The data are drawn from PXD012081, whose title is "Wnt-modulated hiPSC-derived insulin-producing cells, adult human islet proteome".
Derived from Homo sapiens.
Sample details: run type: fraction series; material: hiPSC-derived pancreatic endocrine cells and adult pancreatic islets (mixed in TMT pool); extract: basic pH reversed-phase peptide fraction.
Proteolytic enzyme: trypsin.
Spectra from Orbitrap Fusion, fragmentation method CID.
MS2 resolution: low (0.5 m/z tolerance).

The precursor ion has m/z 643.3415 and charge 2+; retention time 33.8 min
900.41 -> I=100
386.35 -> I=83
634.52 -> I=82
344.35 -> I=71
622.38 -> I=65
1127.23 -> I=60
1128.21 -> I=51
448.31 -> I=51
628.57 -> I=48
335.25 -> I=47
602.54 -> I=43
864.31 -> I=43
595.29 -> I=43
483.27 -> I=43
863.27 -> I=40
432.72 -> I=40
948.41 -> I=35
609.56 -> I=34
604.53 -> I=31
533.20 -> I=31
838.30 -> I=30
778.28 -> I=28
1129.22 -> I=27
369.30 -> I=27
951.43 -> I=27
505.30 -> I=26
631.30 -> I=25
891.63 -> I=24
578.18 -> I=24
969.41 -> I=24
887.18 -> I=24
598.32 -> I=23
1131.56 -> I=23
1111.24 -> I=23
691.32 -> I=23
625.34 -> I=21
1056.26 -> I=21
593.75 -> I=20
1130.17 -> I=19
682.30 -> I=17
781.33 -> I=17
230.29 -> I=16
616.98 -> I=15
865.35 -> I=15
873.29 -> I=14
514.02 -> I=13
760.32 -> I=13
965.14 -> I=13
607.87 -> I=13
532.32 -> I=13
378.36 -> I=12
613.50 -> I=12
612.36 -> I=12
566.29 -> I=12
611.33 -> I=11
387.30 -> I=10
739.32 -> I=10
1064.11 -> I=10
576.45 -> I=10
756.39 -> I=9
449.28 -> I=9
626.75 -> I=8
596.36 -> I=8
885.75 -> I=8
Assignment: [+229.1629]-SGMVSSIGYR
P(correct): 0.99
Monoisotopic mass: 1284.6699 Da
Error: -1.1 ppm
Explained intensity: 22%
Bonds covered: 6 of 9
Order not fixed by the main ion series: G2-M3, I7-G8, Y9-R10
Fragment annotation: {"prec-H2O²⁺": 634.52, "y5": 595.29, "b8": 948.41, "b4": 604.53, "b6": 778.28, "y9-H2O": 951.43, "b3": 505.30, "y9": 969.41, "b5": 691.32, "y6": 682.30, "y7": 781.33, "b7-H2O": 873.29, "b6-H2O": 760.32, "y5 iso1": 596.36}